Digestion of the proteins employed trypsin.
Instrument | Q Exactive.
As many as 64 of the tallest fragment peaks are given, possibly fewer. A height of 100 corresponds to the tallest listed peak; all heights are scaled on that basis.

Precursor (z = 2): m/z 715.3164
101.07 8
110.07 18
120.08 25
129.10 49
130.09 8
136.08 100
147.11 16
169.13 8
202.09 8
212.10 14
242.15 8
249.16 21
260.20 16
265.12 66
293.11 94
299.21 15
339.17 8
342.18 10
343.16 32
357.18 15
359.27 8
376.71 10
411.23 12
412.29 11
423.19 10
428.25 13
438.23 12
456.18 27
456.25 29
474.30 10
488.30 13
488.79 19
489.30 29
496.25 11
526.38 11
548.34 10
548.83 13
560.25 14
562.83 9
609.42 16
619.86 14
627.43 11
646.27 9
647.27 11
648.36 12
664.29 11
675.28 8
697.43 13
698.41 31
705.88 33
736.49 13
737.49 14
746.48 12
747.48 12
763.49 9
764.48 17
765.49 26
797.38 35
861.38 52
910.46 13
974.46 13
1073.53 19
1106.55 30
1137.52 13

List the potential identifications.
YEYISVDHM[Oxidation]EK 99%

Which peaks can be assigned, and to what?
110.07 is imm. H, 129.10 is y1-H2O, 130.09 is y1-NH3, 136.08 is imm. Y, 147.11 is y1, 265.12 is a2, 293.11 is b2, 423.19 is y3, 456.18 is b3, 496.25 is y4-CH4SO, 560.25 is y4, 675.28 is y5, 797.38 is y7-CH4SO, 861.38 is y7, 910.46 is y8-CH4SO, 974.46 is y8, 1073.53 is y9-CH4SO, 1137.52 is y9

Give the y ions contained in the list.
y1, y3, y4, y5, y7, y8 and y9.

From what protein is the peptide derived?
Peptidase T (pepT, A0AAP7N6T4), residues 384 to 394.

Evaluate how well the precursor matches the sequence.
Using the theoretical m/z of 715.3188, one obtains an error of -3.4 ppm.

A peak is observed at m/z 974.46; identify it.
At m/z 974.46: y8, corresponding to the last 8 residues (ISVDHMEK), charge 1+.